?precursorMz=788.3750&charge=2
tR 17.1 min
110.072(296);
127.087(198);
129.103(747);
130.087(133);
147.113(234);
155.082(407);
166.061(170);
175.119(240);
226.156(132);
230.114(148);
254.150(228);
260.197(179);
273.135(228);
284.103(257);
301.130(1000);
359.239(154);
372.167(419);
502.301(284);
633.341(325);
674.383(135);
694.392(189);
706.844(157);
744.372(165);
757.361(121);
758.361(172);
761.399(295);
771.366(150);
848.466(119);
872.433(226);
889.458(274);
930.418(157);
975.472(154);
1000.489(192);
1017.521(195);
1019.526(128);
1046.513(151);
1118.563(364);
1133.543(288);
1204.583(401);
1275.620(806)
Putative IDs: {"YHAASAEEQATIER": "99%"}
Formula: C66H102N20O25 | Precursor error: +1.9 ppm | Bond coverage: 7 of 13 | Source protein: Small ribosomal subunit protein uS7m (MRPS7, Q9Y2R9) | Location: 126-139 | Neutral mass: 1574.735 Da | Residues whose order the peaks leave open: E7-E13
Ions assigned:
- b2+, 301.130
- y12+, 1275.620
- b3+, 372.167
- y11+, 1204.583
- immonium H, 110.072
- y10+, 1133.543
- y1+, 175.119
- a2+, 273.135
- y13++, 706.844
- y8+, 975.472
- y9+, 1046.513
- internal AAS, 230.114

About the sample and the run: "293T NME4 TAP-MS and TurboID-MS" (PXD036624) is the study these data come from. Source species: Homo sapiens. Recorded for this sample: strain: HEK293T; material: cells; treatment: bait: NME4. The digest was prepared with trypsin. Fragment spectra were generated by HCD and measured on Q Exactive HF.